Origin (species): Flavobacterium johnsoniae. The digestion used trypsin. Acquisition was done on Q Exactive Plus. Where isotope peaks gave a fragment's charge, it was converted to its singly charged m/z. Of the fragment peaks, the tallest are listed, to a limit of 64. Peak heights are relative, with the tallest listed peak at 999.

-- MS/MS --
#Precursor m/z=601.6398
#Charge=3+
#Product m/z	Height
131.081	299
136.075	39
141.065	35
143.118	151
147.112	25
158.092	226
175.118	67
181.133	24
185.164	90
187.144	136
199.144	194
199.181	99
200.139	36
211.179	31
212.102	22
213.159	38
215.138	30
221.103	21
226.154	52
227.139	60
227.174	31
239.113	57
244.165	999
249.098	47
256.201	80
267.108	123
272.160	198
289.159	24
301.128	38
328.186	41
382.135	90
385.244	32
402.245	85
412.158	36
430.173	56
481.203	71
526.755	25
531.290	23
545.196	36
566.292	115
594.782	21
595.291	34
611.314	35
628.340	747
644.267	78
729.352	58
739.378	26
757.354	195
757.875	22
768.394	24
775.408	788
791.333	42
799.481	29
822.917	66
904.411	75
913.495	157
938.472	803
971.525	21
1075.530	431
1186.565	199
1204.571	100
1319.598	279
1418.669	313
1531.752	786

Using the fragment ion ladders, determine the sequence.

Converting the precursor at m/z 601.6398 (3+) to neutral mass gives 1801.898 Da.

y fragments, read from the C-terminus, starting with one water and one proton (19.018):
y1 175.118: +156.100 = R
y2 289.159: +114.041 = N
y3 402.245: +113.086 = L/I
y4 531.290: +129.045 = E
y5 628.340: +97.050 = P
y6 775.408: +147.068 = F
y7 938.472: +163.064 = Y
y8 1075.530: +137.058 = H
y9 1204.571: +129.041 = E
y10 1319.598: +115.027 = D
y11 1418.669: +99.071 = V
y12 1531.752: +113.083 = L/I
Subtract the last y ion from the whole peptide (MH+): 271.15 = a gap, left open

Here is the b series, read from the N-terminus and starting from a proton (1.007):
b 272.160: +271.153 = a gap, left open
b 385.244: +113.084 = L/I

Sequence with mass gaps: {271.153}LVDEHYFPELNR. Mass does not tell L from I, so L stands for either.

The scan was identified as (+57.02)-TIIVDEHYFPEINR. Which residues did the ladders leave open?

271.153: (+57.02)-TI, 271.153 by calculation
Calculated mass 1801.900 Da; observed 1801.898 Da.

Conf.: high
Peaks accounted for: {"a2": 244.17, "y7": 938.47, "y6": 775.41, "y12": 1531.75, "y5": 628.34, "y8": 1075.53, "y11": 1418.67, "a1": 131.08, "y10": 1319.60, "y1-NH3": 158.09, "y9-H2O": 1186.57, "b2": 272.16, "internal EH": 267.11, "y9": 1204.57, "internal II-CO": 199.18, "internal IV-CO": 185.16, "internal DEH": 382.14, "y3": 402.25, "internal VDEH": 481.20, "y1": 175.12, "y13²⁺": 822.92, "internal EH-CO": 239.11, "internal EHY": 430.17, "internal EH-H2O": 249.10, "internal IVD": 328.19, "imm. Y": 136.08, "internal HY": 301.13, "internal IV": 213.16, "internal DEHY": 545.20, "internal EHY-H2O": 412.16, "y5-NH3": 611.31, "b3": 385.24, "internal II": 227.17, "y2": 289.16, "y4": 531.29, "b12²⁺": 757.88}